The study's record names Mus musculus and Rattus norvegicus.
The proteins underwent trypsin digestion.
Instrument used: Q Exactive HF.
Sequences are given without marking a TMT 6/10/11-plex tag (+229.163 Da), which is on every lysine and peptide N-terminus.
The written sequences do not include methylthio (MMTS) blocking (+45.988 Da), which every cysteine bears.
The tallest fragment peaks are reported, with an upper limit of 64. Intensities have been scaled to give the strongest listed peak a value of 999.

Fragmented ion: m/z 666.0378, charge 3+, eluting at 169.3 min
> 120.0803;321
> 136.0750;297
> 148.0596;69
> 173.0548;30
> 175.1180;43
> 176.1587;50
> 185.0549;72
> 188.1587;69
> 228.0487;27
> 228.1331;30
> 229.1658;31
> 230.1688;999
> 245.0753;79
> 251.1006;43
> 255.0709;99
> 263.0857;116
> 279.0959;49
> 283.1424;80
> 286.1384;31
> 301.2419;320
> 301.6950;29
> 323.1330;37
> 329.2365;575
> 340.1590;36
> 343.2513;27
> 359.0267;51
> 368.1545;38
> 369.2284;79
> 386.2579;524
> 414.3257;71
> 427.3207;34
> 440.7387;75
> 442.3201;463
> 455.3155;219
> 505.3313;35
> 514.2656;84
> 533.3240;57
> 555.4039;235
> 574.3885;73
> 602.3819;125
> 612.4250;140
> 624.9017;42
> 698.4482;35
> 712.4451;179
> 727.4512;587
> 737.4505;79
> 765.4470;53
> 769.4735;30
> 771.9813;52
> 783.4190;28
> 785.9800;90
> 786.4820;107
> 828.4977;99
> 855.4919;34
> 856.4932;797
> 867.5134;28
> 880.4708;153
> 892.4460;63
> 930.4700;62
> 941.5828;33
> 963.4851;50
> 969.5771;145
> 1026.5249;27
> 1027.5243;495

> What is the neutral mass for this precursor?
Neutral mass: 1995.092 Da; formula: (m/z − 1.00728) × 3.

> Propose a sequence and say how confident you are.
VILGDELPKFYDE [0.99]

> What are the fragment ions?
120.0803 -> imm F, 136.0750 -> imm Y, 148.0596 -> y1, 173.0548 -> GD internal, 230.1688 -> intact tag, 245.0753 -> y2-H2O, 251.1006 -> YD-CO internal, 263.0857 -> y2, 279.0959 -> YD internal, 286.1384 -> LGD internal, 301.2419 -> a1, 329.2365 -> b1, 414.3257 -> a2, 427.3207 -> PK-CO internal, 442.3201 -> b2, 455.3155 -> PK internal, 505.3313 -> KF internal, 514.2656 -> y6^2+, 555.4039 -> b3, 602.3819 -> PKF internal, 612.4250 -> b4, 712.4451 -> b9^2+, 727.4512 -> b5, 765.4470 -> PKFY internal, 783.4190 -> KFYD internal, 785.9800 -> b10^2+, 786.4820 -> b10^2+ M+1, 828.4977 -> a6, 856.4932 -> b6, 867.5134 -> b11^2+, 880.4708 -> PKFYD internal, 930.4700 -> y5, 941.5828 -> a7, 969.5771 -> b7, 1027.5243 -> y6

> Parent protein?
Proteasome subunit beta type-9 (Psmb9, P28076, Mus musculus), residues 207 to 219; it is shared, with other genes numbering 1.

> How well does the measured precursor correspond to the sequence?
Calculated m/z: 666.0396; error: -2.7 ppm.

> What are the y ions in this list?
y1, y2, y5 and y6.